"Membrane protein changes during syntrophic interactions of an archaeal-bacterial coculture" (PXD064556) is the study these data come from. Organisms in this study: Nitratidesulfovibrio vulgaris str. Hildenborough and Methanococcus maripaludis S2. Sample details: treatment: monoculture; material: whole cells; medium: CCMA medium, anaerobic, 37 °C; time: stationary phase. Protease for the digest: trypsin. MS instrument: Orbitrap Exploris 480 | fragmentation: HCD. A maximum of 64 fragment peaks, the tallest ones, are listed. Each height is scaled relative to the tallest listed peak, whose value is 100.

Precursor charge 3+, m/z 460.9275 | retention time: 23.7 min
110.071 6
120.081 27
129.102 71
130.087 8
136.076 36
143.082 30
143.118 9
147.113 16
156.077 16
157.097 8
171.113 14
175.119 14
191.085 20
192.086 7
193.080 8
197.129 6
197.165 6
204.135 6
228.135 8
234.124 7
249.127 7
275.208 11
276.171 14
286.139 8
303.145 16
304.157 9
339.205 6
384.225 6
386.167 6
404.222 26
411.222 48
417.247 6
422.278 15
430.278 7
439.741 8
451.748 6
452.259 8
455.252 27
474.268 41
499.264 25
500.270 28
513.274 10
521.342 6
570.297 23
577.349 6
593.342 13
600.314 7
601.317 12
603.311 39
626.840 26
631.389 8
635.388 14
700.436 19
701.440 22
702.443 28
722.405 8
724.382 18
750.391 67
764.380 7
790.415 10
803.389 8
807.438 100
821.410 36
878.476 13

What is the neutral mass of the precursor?
In daltons, 1379.761, from (m/z − 1.00728) × 3.

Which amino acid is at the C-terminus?
Arginine (R)

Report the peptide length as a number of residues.
Residue count: 11.

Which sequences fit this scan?
1. KLNFKFEGIER 99%

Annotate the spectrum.
474.268 → y4+
603.311 → y5+
455.252 → precursor-NH3+++
120.081 → Imm-F
626.840 → y10++
570.297 → y9++
175.119 → y1+
878.476 → y7+
513.274 → y8++
631.389 → b5+
439.741 → y7++
417.247 → y3+
339.205 → b3-NH3+

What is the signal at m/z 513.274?
At m/z 513.274 the ion is y8++, which denotes the last 8 residues (FKFEGIER), charge 2+.

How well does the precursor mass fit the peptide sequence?
The calculated m/z equals 460.9260; accordingly, the error equals +3.3 ppm.